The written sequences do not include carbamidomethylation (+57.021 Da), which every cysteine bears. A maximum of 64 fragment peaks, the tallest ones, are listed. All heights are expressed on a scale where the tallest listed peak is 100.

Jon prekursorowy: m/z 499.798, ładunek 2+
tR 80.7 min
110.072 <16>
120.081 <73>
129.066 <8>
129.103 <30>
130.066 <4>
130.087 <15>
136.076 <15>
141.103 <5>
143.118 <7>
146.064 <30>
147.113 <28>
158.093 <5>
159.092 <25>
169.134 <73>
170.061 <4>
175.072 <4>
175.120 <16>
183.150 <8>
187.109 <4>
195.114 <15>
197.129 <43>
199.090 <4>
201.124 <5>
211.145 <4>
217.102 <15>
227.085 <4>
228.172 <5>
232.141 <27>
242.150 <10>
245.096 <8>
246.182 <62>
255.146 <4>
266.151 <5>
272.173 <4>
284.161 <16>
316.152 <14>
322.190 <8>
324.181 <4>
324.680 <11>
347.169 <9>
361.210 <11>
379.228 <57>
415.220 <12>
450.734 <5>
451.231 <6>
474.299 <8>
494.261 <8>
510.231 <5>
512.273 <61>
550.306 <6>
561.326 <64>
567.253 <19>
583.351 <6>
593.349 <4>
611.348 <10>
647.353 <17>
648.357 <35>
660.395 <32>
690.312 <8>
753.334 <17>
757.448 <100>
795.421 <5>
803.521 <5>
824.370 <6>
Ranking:
  AGLPVSLDVK, 0.99
Mods: none | Formula: C45H79N11O14 | Protein match: Hemolin (A0A8R2M820) | Taxon: Bombyx mori | Neutral mass: 997.581 Da
Matched peaks:
y1	147.11
y2	246.18
y3	361.21
y4	474.30
y5	561.33
y6	660.40
y7	757.45
y7++	379.23
b2	129.07
b3	242.15
y1-H2O	129.10
y1-NH3	130.09
y2-H2O	228.17
y6-NH3++	322.19
int(PVS-H2O)	266.15
int(PVS)	284.16
int(SLD)	316.15
int(VSLD)	415.22
int(PVSLD)	512.27

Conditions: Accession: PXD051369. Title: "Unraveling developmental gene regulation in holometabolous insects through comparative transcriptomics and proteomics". The sample was sourced from Bombyx mori. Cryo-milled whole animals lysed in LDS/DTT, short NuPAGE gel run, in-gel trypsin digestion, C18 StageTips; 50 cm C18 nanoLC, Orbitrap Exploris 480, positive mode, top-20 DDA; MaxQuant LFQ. Sample conditions: material: whole animal; time: pupa, day 3 post-pupation; stage: pupa. Digestion enzyme: trypsin. MS/MS on Orbitrap Exploris 480, fragmentation by HCD.